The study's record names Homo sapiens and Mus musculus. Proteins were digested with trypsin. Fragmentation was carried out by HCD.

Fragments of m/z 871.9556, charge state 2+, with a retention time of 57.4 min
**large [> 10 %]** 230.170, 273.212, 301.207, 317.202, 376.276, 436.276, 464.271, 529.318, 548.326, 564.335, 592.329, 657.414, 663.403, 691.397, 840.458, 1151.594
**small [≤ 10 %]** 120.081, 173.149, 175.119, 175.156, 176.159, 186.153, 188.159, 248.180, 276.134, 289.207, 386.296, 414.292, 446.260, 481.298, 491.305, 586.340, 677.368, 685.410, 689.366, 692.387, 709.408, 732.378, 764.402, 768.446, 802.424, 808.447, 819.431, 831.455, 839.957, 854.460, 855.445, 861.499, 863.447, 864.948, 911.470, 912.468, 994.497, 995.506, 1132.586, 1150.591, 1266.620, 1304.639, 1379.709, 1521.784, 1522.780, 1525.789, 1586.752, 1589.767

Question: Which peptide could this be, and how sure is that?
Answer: [TMT6plex]-AIDGVM[Oxidation]FSEGDK[TMT6plex]
Certainty: near certain, 99%
Close rivals: none

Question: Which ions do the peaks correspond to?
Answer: 120.08 [F immonium], 230.17 [tag ion], 273.21 [a1], 301.21 [b1], 376.28 [y1], 386.30 [a2], 414.29 [b2], 491.31 [y2], 529.32 [b3], 548.33 [y3], 586.34 [b4], 657.41 [a5], 677.37 [y4], 685.41 [b5], 764.40 [y5], 768.45 [b6-64], 839.96 [precursor-64^2+], 863.45 [precursor-17^2+], 911.47 [y6], 1150.59 [y9-64]

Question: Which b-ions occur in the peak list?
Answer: b1, b2, b3, b4 and b5.